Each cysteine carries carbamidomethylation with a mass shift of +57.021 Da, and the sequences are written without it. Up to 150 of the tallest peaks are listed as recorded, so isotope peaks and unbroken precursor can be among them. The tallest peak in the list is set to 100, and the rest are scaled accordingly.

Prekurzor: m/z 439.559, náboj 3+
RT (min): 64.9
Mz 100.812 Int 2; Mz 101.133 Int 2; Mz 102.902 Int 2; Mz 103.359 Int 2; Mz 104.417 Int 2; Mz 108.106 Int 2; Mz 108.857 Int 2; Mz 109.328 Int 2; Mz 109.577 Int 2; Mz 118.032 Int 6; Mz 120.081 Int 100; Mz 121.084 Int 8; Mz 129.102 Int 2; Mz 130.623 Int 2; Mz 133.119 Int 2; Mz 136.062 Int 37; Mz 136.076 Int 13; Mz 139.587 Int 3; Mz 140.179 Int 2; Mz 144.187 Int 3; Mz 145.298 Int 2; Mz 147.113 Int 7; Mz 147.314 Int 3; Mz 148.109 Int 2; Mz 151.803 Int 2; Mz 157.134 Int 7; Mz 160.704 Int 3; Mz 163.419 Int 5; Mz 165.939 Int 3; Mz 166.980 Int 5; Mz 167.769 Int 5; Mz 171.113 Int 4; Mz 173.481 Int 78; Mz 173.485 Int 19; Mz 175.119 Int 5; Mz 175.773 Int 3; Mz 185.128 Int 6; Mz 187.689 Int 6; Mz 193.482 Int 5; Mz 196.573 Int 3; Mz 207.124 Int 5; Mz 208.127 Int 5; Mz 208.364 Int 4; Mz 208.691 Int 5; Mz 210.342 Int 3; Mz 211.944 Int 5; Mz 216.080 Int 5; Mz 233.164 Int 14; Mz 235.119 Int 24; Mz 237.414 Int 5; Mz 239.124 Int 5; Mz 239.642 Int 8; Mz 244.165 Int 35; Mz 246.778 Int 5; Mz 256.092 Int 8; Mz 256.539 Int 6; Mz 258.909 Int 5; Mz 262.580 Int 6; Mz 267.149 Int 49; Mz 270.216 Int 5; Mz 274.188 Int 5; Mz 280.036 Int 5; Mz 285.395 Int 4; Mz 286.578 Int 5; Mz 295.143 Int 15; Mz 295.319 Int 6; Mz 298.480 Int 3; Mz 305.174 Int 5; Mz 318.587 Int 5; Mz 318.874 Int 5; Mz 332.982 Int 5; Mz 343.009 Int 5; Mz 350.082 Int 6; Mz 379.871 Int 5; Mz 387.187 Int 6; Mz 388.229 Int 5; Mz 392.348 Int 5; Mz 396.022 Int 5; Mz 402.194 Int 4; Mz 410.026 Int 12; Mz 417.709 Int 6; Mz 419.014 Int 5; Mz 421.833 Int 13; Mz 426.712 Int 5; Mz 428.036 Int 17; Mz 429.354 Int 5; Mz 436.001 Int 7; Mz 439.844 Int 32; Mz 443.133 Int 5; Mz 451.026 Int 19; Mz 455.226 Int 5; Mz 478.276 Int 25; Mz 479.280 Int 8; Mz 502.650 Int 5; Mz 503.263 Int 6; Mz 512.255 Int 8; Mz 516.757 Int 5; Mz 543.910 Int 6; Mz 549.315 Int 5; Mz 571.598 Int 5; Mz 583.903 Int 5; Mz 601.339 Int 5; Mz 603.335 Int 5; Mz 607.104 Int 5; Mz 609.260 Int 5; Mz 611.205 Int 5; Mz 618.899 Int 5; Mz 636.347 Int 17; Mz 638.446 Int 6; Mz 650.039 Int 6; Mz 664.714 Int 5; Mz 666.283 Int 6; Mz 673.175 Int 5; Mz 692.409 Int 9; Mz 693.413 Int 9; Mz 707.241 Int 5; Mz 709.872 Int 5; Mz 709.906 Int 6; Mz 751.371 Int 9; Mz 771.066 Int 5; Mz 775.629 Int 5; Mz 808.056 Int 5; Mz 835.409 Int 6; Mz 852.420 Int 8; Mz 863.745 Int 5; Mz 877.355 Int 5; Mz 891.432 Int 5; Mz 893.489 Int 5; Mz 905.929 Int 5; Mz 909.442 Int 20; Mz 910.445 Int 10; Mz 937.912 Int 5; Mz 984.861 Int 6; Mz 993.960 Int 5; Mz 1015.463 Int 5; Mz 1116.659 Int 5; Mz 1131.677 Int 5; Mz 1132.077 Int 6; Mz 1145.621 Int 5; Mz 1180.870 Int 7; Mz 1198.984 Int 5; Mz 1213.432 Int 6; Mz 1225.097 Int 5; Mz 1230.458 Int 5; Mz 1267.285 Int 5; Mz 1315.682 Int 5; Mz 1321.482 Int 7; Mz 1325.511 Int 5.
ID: FFLGTDSAPHPK
Confidence in the match: near certain
Mods: none; Formula: C62H89N15O17; Monoisotopic mass: 1315.6561 Da; Backbone bonds with an ion: 9 of 11; Protein: Dihydroorotase, mitochondrial (CHLRE_11g467550v5, A0A2K3D822)
Annotated peaks: 120.08 is Imm-F, 267.15 is a2, 244.17 is y2, 478.28 is y4, 909.44 is y9, 636.35 is y6, 295.14 is b2, 910.45 is y9 isotope, 751.37 is y7, 852.42 is y8, 239.64 is y4++, 121.08 is Imm-F isotope, 479.28 is y4 isotope, 147.11 is y1, 387.19 is internal-LGTD, 417.71 is y8-H2O++, 426.71 is y8++, 891.43 is y9-H2O, 549.32 is y5, 455.23 is y9++, 129.10 is y1-H2O

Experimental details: Sample organism: Chlamydomonas reinhardtii. The protein sample was treated with trypsin for digestion. Spectra were recorded on Orbitrap Fusion using HCD fragmentation.